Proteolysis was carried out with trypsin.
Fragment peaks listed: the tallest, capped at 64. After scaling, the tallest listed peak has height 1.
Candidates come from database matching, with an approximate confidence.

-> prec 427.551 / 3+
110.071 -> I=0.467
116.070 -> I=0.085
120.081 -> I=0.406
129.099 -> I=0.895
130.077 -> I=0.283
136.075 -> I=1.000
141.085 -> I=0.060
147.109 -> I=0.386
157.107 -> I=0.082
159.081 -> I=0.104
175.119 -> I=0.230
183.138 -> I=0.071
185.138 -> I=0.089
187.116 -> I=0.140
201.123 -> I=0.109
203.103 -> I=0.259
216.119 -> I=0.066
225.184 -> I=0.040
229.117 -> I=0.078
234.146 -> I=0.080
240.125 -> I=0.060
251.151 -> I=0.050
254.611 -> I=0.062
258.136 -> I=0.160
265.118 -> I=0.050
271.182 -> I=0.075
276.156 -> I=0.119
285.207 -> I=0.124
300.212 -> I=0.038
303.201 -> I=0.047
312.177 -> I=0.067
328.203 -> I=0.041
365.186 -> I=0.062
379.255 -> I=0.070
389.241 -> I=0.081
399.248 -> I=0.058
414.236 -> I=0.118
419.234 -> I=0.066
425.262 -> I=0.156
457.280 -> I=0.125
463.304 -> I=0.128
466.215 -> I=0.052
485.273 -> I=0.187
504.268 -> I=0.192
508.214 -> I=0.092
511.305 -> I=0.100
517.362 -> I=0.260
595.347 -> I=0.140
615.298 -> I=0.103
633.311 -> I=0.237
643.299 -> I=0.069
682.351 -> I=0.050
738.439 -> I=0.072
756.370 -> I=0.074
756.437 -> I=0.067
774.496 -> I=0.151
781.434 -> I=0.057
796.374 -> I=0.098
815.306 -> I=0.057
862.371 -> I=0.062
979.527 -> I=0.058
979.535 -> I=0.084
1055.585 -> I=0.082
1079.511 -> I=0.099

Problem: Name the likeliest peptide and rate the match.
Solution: KVDAAYEDLEK
Chance of being right: 0.99

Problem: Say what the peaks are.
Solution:
136.075 imm. Y
633.311 y5
504.268 y4
485.273 b5
457.280 a5
276.156 y2
414.236 b4
615.298 y5-H2O
796.374 y6
389.241 y3

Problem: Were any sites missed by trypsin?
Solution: Missed cleavages: 1; C-terminal to K1.

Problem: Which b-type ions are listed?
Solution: b4 and b5.

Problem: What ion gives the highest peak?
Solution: m/z 136.075 = imm. Y; the immonium ion of tyrosine.